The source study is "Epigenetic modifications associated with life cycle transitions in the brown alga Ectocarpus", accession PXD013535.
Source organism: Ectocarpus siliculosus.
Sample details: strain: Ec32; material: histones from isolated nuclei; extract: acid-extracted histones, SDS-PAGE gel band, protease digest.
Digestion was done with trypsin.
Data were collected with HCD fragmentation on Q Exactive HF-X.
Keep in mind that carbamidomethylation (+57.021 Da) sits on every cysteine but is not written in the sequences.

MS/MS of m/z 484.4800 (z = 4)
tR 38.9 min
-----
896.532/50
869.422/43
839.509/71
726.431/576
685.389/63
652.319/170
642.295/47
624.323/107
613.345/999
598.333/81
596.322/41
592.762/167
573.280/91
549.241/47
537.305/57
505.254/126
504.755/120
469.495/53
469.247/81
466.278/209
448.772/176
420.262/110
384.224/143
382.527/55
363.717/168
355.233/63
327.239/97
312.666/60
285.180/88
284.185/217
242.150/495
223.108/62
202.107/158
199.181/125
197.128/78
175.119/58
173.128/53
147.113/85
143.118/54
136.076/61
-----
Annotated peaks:
- 136.076: immonium Y
- 147.113: y1
- 505.254: b5
- 592.762: y10²⁺
- 624.323: a6
- 642.295: y11²⁺
- 652.319: b6
Sequences that fit: {"SRGFGFVSYDNRDSAEK": "fairly high"}
Modifications: none
Formula: C83H123N25O29
Theoretical neutral mass: 1933.8919 Da
Precursor error: -0.5 ppm
Share of listed intensity explained: 14%
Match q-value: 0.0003
Protein's organism: Ectocarpus siliculosus
Measured neutral mass: 1933.891 Da
Order not shown by the fragments: S1-G5, S8-E16
Likely co-fragmented peptide: AGLIFYRK (2+), giving b3 242.150, b4 355.233, y3 466.278, y4 613.345, y5 726.431, y6 839.509, y7 896.532